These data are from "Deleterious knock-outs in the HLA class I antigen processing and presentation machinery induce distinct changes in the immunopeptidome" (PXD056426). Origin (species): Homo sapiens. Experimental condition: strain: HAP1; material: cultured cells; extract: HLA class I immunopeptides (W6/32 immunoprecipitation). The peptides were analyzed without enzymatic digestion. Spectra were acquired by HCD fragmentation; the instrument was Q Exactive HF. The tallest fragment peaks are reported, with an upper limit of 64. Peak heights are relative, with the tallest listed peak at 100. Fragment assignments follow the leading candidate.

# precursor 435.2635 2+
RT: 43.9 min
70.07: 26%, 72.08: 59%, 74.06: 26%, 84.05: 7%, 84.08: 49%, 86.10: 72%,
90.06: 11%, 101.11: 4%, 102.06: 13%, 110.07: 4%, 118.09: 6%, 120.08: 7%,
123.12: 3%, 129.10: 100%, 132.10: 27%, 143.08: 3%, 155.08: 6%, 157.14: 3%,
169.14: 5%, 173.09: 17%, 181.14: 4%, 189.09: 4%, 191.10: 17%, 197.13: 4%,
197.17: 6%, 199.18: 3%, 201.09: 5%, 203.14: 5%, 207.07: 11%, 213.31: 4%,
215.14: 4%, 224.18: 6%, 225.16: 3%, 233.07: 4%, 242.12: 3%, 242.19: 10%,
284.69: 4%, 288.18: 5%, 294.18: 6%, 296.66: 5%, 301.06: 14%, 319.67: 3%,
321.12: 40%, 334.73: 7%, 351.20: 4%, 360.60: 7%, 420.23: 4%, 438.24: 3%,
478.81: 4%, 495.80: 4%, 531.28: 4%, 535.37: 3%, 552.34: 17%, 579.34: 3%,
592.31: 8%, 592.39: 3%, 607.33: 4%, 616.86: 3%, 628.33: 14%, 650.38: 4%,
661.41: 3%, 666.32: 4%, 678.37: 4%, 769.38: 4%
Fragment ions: 90.06 -> y1 +A | 191.10 -> y2 +T | 531.28 -> y6 | 628.33 -> y7 +P | 242.19 -> b2 +KL | 535.37 -> b5 +PPV | 592.39 -> b6 +G | 173.09 -> y2-18 | 224.18 -> b2-18 | 225.16 -> b2-17 | 288.18 -> b6-17^2 | 661.41 -> b7-18 | 101.11 -> a1 | 294.18 -> internal PPV | 351.20 -> internal PPVG | 438.24 -> internal PPVGS | 70.07 -> Imm-P | 72.08 -> Imm-V | 74.06 -> Imm-T | 84.08 -> Imm-K-17 | 86.10 -> Imm-L/I
Candidate peptides:
* KLPPVGSTA	0.99
PTMs: none | Formula: C39H68N10O12 | Theoretical neutral mass: 868.5018 Da | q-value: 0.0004 | Source protein: Puratrophin-1 (PLEKHG4, Q58EX7) | Residues: 648-656 | Protein's organism: Homo sapiens | Precursor neutral mass: 868.512 Da | Stretches of unproven order: K1-L2, P4-V5